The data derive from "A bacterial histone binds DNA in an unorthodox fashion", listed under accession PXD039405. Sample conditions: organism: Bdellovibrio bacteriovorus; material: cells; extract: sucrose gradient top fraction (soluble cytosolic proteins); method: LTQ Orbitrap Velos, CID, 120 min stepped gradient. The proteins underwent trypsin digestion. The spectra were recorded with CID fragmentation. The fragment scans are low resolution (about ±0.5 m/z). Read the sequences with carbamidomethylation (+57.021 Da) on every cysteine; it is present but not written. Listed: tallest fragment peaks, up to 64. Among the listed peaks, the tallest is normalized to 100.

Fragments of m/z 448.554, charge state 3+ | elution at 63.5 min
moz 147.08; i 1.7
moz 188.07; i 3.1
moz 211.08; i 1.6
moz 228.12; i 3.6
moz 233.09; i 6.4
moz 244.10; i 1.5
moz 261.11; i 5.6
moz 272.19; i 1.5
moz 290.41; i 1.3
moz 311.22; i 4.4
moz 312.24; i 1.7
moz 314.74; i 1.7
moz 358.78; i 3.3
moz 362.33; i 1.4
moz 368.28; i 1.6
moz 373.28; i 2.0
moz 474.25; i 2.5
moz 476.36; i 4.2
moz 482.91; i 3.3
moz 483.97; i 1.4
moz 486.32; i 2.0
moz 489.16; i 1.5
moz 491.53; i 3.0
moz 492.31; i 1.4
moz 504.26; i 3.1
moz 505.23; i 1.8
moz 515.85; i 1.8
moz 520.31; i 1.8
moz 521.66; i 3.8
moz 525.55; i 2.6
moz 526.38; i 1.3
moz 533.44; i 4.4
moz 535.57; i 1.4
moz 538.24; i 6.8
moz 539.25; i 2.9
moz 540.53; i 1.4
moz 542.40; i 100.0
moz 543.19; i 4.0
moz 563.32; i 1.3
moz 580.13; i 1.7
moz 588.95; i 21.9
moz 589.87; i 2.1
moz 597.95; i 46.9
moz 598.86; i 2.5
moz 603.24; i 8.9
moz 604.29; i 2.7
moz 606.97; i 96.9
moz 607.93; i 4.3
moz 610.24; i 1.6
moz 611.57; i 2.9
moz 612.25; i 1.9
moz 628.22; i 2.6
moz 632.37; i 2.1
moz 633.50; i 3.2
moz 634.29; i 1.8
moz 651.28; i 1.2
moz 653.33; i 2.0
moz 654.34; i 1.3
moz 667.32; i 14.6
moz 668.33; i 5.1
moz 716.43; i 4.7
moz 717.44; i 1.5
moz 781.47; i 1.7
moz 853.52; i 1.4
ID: METEHIEEVVK (99%)
Mods: none
Formula: C57H94N14O21S
Backbone bonds with an ion: 5 of 10
Organism: Bdellovibrio bacteriovorus
Identified fragments: 233.09 = a(2) | 261.11 = b(2) | 358.78 = y(6)^2 | 474.25 = y(4) | 542.40 = y(9)^2 | 597.95 = y(10)-H2O^2 | 603.24 = y(5) | 604.29 = y(5)+i | 606.97 = y(10)^2 | 628.22 = b(5) | 716.43 = y(6) | 717.44 = y(6)+i